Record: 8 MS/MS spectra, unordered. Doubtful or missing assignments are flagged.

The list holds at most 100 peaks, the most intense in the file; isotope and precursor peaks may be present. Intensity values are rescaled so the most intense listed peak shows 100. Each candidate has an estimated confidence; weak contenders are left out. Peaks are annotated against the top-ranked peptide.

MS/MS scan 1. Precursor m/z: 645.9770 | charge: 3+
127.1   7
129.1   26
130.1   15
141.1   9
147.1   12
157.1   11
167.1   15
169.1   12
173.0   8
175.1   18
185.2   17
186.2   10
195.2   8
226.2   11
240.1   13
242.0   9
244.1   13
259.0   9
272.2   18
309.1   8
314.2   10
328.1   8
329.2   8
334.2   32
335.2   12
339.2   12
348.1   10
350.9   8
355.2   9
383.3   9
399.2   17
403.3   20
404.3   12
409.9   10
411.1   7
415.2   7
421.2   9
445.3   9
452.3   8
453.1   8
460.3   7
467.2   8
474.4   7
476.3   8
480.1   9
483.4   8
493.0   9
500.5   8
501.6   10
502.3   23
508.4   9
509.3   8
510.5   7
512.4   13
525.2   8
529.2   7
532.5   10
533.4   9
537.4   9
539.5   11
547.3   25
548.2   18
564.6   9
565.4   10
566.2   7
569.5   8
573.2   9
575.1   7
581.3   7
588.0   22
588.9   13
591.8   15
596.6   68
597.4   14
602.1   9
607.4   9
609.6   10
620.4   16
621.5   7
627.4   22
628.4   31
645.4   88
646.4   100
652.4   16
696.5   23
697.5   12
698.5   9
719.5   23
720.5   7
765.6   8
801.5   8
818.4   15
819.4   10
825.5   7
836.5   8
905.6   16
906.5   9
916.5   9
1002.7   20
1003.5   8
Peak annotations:
| m/z | ion |
|---|---|
| 628.4 | y12-H3PO4(2+) |
| 129.1 | b2 |
| 719.5 | y6 |
| 1002.7 | y9 |
| 399.2 | b5 |
| 652.4 | b8-H3PO4 |
| 620.4 | y5 |
| 905.6 | y8 |
| 147.1 | y1 |
| 404.3 | y3 |
| 565.4 | b7-H2O or y15(3+) |
| 906.5 | y8+i |
| 533.4 | y4 |
| 1003.5 | y9+i |
| 836.5 | b10-H3PO4 |
| 621.5 | y5+i |
Assignment: AGGGRPSS(ph)PSPSVVSEKEK
ID confidence: 0.60
Runners-up: AGGGRPSSPS(ph)PSVVSEKEK 0.35
Precursor neutral mass: 1934.909 Da

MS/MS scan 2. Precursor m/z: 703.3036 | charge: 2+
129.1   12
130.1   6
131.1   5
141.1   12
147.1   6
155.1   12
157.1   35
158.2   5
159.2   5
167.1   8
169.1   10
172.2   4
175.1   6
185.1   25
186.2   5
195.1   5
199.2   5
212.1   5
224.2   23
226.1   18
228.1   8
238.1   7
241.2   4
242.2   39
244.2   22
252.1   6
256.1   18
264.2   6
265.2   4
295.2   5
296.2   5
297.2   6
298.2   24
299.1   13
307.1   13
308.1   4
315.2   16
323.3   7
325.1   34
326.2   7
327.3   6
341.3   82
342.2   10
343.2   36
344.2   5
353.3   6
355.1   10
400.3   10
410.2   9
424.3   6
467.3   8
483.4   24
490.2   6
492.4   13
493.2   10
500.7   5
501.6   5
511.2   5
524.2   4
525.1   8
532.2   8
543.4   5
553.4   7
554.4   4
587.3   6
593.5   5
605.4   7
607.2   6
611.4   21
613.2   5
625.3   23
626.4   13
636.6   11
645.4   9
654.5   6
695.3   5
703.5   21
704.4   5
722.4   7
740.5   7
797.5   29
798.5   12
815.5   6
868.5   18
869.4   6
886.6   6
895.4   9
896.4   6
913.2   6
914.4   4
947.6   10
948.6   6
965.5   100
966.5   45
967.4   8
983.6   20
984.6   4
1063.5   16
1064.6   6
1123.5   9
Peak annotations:
| m/z | ion |
|---|---|
| 965.5 | y11-H3PO4 |
| 341.3 | y3 |
| 966.5 | y10 |
| 242.2 | b3 |
| 343.2 | b4 |
| 157.1 | a2 |
| 325.1 | b4-H2O |
| 797.5 | y9-H3PO4 |
| 185.1 | b2 |
| 483.4 | a6 or y11-H3PO4(2+) |
| 224.2 | b3-H2O |
| 244.2 | y2 |
| 611.4 | y7-H3PO4 |
| 868.5 | y10-H3PO4 |
| 226.1 | y2-H2O |
| 1063.5 | y11 |
| 315.2 | a4 |
| 798.5 | y9-H3PO4+i |
| 129.1 | y1-H2O |
| 355.1 | y7(2+) |
| 1123.5 | y13-H3PO4 |
| 895.4 | y9 |
| 410.2 | y4-H3PO4 |
| 467.3 | y5-H3PO4 |
| 167.1 | b2-H2O |
| 740.5 | y8-H3PO4 |
| 323.3 | y3-H2O |
| 896.4 | y9+i |
| 869.4 | y10-H3PO4+i |
| 147.1 | y1 |
| 490.2 | y4-H2O |
| 554.4 | y6-H3PO4 |
Assignment: SPGTPAGEGSGS(ph)PPK
ID confidence: 0.95
Runners-up: SPGTPAGEGS(ph)GSPPK 0.05
Theoretical neutral mass: 1404.5922 Da; Precursor neutral mass: 1404.593 Da

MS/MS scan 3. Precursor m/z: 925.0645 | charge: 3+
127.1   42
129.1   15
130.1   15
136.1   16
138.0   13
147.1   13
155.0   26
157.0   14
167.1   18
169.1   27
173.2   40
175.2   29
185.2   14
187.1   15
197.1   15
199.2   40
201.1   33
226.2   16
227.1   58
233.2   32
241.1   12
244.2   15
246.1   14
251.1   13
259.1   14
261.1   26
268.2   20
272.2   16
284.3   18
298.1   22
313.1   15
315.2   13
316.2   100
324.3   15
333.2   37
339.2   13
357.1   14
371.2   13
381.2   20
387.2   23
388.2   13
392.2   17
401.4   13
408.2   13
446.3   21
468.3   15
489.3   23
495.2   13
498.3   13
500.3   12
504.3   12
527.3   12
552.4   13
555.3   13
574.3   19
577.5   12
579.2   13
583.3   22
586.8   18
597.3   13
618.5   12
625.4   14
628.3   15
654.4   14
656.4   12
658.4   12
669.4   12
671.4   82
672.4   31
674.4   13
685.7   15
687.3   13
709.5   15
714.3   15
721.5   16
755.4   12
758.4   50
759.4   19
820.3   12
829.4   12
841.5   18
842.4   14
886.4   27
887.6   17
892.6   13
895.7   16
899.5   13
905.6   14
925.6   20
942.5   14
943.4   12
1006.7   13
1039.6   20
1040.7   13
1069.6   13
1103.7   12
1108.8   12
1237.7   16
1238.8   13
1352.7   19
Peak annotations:
| m/z | ion |
|---|---|
| 316.2 | y3-NH3 |
| 671.4 | y6 |
| 758.4 | y7 |
| 127.1 | a2 |
| 333.2 | y3 |
| 672.4 | y6+i |
| 175.2 | y1 |
| 886.4 | b9 |
| 446.3 | y4 |
| 381.2 | b4 |
| 574.3 | y5 |
| 759.4 | y7+i |
| 167.1 | y3(2+) |
| 136.1 | immonium Y |
| 654.4 | y6-NH3 or b7 |
| 246.1 | y2 |
| 905.6 | y8 |
| 892.6 | parent-H3PO4(3+) |
| 552.4 | y10(2+) |
| 315.2 | y3-H2O |
| 1006.7 | y9 |
| 1103.7 | y10 |
| 755.4 | b8 |
Assignment: GPPEGSETMPYIDES(ph)PTM(ox)SPQLSAR
ID confidence: 0.98
Theoretical neutral mass: 2772.1660 Da; Precursor neutral mass: 2772.172 Da

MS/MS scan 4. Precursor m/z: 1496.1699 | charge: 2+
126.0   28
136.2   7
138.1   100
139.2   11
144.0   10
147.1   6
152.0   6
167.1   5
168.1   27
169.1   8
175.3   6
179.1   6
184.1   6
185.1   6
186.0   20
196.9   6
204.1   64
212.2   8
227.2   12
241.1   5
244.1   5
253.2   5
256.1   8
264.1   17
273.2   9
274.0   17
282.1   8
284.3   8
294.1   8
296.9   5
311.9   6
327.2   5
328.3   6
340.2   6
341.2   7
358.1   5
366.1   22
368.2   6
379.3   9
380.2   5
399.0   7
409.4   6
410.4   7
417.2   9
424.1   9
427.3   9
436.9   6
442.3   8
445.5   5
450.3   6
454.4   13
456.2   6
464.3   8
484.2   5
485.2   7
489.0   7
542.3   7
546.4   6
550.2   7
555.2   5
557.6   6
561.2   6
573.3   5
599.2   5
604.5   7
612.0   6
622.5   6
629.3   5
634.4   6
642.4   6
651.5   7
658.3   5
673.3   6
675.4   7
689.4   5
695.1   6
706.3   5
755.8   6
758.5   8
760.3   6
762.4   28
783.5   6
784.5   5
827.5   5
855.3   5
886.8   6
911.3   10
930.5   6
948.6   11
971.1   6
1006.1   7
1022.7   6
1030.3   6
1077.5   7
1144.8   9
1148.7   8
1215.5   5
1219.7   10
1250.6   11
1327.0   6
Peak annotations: -
Assignment: no confident match
Precursor neutral mass: 2990.325 Da

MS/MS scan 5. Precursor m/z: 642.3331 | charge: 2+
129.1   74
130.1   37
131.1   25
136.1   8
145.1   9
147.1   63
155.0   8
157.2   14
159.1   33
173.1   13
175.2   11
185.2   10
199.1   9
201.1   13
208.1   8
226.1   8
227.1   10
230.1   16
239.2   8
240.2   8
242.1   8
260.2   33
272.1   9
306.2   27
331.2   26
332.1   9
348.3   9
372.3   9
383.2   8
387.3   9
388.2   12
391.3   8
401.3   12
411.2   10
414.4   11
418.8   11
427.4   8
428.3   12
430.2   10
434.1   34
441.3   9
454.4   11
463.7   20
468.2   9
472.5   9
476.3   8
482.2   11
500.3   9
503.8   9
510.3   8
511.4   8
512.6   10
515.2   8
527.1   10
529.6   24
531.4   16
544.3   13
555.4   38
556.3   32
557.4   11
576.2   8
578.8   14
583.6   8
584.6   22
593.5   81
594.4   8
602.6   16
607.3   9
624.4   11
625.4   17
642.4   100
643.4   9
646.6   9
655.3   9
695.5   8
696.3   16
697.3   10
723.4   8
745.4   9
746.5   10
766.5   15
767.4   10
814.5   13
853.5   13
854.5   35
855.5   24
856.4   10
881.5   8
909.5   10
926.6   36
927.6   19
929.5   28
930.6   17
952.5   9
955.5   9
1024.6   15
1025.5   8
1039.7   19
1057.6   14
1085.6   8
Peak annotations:
| m/z | ion |
|---|---|
| 593.5 | parent-H3PO4(2+) |
| 129.1 | y1-H2O |
| 147.1 | y1 |
| 926.6 | b9-H3PO4 |
| 854.5 | b7 |
| 260.2 | y2 |
| 929.5 | y9-H3PO4 |
| 331.2 | y3 |
| 1039.7 | b10-H3PO4 |
| 927.6 | b9-H3PO4+i |
| 930.6 | y9-H3PO4+i |
| 531.4 | y5 |
| 1024.6 | b9 |
| 1057.6 | y10-H3PO4 |
| 814.5 | y8-H3PO4 |
| 430.2 | y4 |
| 441.3 | b4-H3PO4 |
| 655.3 | b6-H3PO4 |
| 372.3 | b3 |
| 745.4 | y7 |
| 1025.5 | b9+i |
| 240.2 | b2-NH3 |
| 239.2 | b2-H2O |
| 242.1 | y2-H2O |
Assignment: KKDS(ph)VDTVAIK
ID confidence: 0.98
Theoretical neutral mass: 1282.6534 Da; Precursor neutral mass: 1282.652 Da

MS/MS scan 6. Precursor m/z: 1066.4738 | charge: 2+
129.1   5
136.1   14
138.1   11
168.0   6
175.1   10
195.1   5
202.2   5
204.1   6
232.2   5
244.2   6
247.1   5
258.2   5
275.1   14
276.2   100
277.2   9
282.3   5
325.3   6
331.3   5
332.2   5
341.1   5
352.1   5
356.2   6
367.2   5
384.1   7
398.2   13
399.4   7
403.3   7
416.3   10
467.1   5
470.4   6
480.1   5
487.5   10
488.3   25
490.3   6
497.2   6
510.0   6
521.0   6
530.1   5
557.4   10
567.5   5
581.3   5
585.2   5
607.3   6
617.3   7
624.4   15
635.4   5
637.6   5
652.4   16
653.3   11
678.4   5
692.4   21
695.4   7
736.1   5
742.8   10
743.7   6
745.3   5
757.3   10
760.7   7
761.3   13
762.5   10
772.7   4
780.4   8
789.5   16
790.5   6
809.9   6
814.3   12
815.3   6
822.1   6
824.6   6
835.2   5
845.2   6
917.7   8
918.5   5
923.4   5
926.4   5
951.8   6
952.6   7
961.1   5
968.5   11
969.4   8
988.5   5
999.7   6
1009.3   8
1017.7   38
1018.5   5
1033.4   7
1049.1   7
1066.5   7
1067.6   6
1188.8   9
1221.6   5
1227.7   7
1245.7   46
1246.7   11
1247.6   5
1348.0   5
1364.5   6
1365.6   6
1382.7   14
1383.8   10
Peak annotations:
| m/z | ion |
|---|---|
| 276.2 | y2 |
| 1245.7 | y13-H3PO4 |
| 1017.7 | parent-H3PO4(2+) |
| 488.3 | y4 |
| 789.5 | b7 |
| 652.4 | b6 |
| 624.4 | a6 |
| 1382.7 | y14-H3PO4 |
| 761.3 | a7 |
| 398.2 | b4-H2O |
| 814.3 | y8-H3PO4 |
| 1246.7 | y13-H3PO4+i |
| 175.1 | y1 |
| 757.3 | y7-H3PO4 |
| 557.4 | y5-H3PO4 |
| 416.3 | b4 |
| 1383.8 | y14-H3PO4+i |
| 470.4 | y4-H2O |
| 815.3 | y8-H3PO4+i |
| 790.5 | b7+i |
| 258.2 | y2-H2O |
| 635.4 | b6-NH3 |
Assignment: LSQSVHHGASSEGSLS(ph)PDTR
ID confidence: 0.90
Theoretical neutral mass: 2130.9331 Da; Precursor neutral mass: 2130.933 Da

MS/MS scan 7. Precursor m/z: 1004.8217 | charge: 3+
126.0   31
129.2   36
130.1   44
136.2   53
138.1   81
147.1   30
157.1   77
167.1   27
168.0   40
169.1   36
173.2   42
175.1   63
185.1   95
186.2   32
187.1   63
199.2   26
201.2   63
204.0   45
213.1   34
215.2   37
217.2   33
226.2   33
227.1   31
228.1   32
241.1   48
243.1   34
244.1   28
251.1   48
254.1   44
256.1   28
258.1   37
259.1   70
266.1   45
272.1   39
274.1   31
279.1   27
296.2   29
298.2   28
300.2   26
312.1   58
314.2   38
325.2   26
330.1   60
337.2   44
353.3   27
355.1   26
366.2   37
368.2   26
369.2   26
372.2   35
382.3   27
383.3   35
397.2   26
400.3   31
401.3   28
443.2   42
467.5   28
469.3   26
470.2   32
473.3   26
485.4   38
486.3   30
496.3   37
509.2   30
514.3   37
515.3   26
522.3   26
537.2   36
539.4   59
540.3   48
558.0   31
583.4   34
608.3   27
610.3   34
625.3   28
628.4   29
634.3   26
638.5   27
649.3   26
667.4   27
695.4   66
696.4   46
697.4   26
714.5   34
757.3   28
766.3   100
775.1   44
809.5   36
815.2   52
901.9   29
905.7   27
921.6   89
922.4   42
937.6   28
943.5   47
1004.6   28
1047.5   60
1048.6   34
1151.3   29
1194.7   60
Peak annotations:
| m/z | ion |
|---|---|
| 766.3 | y15(2+) |
| 185.1 | b2 |
| 921.6 | y9 |
| 157.1 | a2 or y1-H2O |
| 695.4 | y7 |
| 175.1 | y1 |
| 1047.5 | y11-H3PO4 |
| 539.4 | y5 |
| 815.2 | y16(2+) |
| 922.4 | y9+i |
| 443.2 | b4 |
| 314.2 | b3 |
| 514.3 | b5 |
| 809.5 | b8-H2O or y17-H3PO4(2+) |
| 1048.6 | y11-H3PO4+i |
| 714.5 | b7 |
| 296.2 | b3-H2O |
| 901.9 | y18(2+) |
| 937.6 | b9-H2O or y28-H2O(3+) |
| 167.1 | b2-H2O |
| 638.5 | y6 |
| 522.3 | y5-NH3 |
| 634.3 | y19(3+) |
Assignment: ALEEALSIQASPSSPPAAFGS(ph)PEGVGGHLR
ID confidence: 0.98
Theoretical neutral mass: 3011.4390 Da; Precursor neutral mass: 3011.443 Da

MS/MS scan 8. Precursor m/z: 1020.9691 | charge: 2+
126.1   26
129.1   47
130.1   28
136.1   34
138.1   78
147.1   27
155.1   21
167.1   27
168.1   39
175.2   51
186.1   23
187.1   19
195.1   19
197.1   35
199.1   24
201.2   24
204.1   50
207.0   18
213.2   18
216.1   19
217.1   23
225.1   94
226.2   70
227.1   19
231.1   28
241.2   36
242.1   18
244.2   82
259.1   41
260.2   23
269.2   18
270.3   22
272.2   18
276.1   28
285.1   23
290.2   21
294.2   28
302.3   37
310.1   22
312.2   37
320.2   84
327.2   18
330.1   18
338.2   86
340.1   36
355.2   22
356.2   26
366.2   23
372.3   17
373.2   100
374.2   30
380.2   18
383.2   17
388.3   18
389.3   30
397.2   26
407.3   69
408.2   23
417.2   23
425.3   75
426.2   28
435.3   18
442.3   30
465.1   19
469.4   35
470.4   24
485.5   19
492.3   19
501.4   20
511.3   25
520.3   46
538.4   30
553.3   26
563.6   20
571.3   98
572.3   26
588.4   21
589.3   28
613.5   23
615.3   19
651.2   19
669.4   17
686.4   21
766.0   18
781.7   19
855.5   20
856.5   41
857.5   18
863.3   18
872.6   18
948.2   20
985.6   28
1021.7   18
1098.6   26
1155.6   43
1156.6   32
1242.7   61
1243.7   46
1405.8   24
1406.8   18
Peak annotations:
| m/z | ion |
|---|---|
| 373.2 | y3 |
| 571.3 | y5-H3PO4 |
| 338.2 | b3 |
| 320.2 | b3-H2O |
| 425.3 | b4 |
| 407.3 | b4-H2O |
| 1242.7 | y12-H3PO4 |
| 175.2 | y1 |
| 520.3 | b5-H2O |
| 1243.7 | y12-H3PO4+i |
| 1155.6 | y11-H3PO4 |
| 856.5 | y8-H3PO4 |
| 136.1 | immonium Y |
| 1156.6 | y11-H3PO4+i |
| 538.4 | b5 |
| 442.3 | y4-H3PO4 |
| 374.2 | y3+i |
| 426.2 | b4+i |
| 276.1 | y2 |
| 985.6 | y9-H3PO4 |
| 356.2 | y3-NH3 |
| 572.3 | y5-H3PO4+i |
| 397.2 | a4 |
| 1098.6 | y10-H3PO4 |
| 201.2 | b2 |
| 1405.8 | y13-H3PO4 |
| 408.2 | b4-H2O+i |
| 310.1 | a3 |
| 355.2 | y3-H2O |
| 686.4 | y6-H3PO4 |
| 651.2 | y5-H2O |
| 1406.8 | y13-H3PO4+i |
| 857.5 | y8-H3PO4+i |
| 669.4 | y5 |
Assignment: ISHSLYSGIEGLDES(ph)PTR
ID confidence: 0.98
Theoretical neutral mass: 2039.9201 Da; Precursor neutral mass: 2039.924 Da

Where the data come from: The sample is from Mus musculus. Recorded on Orbitrap Fusion Lumos. Fragments were measured at unit resolution, so match them within 0.5 m/z.